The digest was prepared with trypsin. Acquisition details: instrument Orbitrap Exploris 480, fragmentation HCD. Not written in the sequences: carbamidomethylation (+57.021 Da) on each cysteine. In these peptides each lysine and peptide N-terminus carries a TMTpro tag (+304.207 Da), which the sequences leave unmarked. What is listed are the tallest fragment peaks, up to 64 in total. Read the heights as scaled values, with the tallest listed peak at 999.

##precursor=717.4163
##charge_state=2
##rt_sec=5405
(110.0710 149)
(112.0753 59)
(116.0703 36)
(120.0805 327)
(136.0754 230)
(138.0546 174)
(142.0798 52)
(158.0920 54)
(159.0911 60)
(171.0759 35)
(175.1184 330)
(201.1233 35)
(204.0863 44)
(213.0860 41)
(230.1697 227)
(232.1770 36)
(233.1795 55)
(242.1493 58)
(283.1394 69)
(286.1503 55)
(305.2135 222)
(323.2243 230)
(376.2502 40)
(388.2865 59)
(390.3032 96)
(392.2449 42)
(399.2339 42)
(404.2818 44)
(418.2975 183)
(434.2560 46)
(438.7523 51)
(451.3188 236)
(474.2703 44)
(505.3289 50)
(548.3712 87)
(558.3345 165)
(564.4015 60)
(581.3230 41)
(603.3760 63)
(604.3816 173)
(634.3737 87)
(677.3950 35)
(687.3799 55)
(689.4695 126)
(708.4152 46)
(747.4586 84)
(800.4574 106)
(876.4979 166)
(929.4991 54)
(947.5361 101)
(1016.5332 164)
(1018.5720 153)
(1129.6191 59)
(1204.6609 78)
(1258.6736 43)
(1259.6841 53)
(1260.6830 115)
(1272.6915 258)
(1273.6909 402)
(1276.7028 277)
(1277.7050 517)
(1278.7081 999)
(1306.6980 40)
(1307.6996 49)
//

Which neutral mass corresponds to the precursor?
The neutral mass is 1432.818 Da, from (m/z − 1.00728) × 2.

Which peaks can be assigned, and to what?
* 175.12 = y1 +R
* 558.33 = y5
* 687.38 = y6 +E
* 800.46 = y7 +L
* 929.50 = y8 +E
* 1016.53 = y9 +S
* 418.30 = b1 +L
* 505.33 = b2 +S
* 634.37 = b3 +E
* 747.46 = b4 +L
* 876.50 = b5 +E
* 947.54 = b6 +A
* 1018.57 = b7 +A
* 158.09 = y1-NH3
* 286.15 = y2-NH3
* 399.23 = y3-NH3
* 390.30 = a1
* 708.42 = precursor-H2O++
* 305.21 = tag ion

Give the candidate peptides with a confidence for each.
LSELEAALQR
Probability: 0.99